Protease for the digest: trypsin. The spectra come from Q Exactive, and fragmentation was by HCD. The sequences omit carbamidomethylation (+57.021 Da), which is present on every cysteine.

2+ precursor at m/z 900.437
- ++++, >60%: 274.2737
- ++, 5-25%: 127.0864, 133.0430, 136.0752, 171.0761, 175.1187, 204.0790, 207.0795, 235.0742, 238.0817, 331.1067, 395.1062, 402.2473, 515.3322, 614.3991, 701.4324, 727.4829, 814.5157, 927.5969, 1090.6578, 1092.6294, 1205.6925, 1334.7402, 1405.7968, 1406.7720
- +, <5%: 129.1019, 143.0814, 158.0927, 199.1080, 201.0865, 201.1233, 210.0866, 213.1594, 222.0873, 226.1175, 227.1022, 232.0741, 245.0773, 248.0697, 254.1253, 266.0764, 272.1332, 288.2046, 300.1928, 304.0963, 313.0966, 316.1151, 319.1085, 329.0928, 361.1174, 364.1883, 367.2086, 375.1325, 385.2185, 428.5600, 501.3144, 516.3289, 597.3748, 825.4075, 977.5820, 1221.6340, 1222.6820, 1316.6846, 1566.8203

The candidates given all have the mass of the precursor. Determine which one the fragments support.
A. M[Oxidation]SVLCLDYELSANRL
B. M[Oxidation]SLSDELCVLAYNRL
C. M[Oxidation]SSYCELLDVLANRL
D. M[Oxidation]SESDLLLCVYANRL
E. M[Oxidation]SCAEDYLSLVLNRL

The answer is E.

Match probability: 99%
Assigned peaks: 288.20 -> y2, 402.25 -> y3, 515.33 -> y4, 614.40 -> y5, 727.48 -> y6, 814.52 -> y7, 927.60 -> y8, 1090.66 -> y9, 1205.69 -> y10, 1334.74 -> y11, 235.07 -> b2, 395.11 -> b3, 385.22 -> y3-NH3, 597.37 -> y5-NH3, 171.08 -> b2-CH4SO, 331.11 -> b3-CH4SO, 207.08 -> a2, 300.19 -> internal SLV, 316.12 -> internal AED, 319.11 -> internal SCA, 361.12 -> internal CAE, 364.19 -> internal YLS, 133.04 -> imm. C(cam), 136.08 -> imm. Y